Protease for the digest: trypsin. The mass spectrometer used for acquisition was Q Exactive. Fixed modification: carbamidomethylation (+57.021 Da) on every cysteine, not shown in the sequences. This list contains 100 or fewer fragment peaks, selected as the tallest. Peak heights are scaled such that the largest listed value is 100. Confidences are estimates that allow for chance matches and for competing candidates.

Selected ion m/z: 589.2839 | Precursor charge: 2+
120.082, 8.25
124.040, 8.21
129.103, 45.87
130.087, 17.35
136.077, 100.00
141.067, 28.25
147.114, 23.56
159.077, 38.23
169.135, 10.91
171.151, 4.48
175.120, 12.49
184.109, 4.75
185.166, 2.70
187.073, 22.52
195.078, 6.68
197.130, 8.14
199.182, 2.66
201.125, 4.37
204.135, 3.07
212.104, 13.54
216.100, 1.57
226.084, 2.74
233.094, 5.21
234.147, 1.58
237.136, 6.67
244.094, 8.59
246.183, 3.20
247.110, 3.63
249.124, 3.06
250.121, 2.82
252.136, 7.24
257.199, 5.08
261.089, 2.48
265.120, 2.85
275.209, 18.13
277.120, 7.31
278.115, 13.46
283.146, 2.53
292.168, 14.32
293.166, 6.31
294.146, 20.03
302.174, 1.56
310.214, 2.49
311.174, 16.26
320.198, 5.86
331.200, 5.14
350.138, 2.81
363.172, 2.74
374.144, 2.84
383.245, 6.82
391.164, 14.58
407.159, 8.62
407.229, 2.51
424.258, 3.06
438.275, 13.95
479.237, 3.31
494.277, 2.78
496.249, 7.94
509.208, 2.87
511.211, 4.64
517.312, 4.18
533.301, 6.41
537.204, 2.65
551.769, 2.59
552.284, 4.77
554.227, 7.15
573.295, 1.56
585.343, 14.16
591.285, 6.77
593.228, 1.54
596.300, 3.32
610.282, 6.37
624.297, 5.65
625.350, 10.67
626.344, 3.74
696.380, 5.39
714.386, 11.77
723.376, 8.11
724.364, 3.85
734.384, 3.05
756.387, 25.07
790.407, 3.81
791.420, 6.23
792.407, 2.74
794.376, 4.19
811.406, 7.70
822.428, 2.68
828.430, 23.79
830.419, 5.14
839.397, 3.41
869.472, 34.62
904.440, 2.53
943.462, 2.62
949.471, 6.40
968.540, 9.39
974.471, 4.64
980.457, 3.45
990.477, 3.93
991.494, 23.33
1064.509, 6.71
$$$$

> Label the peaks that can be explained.
imm Y: 136.077
y1-H2O: 129.103
a2: 159.077
y6: 828.430
y1: 147.114
y7: 991.494
b2: 187.073
y2: 275.209
y1-NH3: 130.087
internal NEF: 391.164
y4: 585.343
y3: 438.275
y5: 714.386
internal EYN: 407.159
imm F: 120.082
y7^2+: 496.249
y6-NH3: 811.406
internal YNEF: 554.227
y5-H2O: 696.380
y2-H2O: 257.199
y7-NH3: 974.471
b3: 350.138
y8-H2O^2+: 551.769
b5: 593.228

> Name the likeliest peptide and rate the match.
GEYNEFYKK
Estimated confidence: 0.99
Also possible: n/a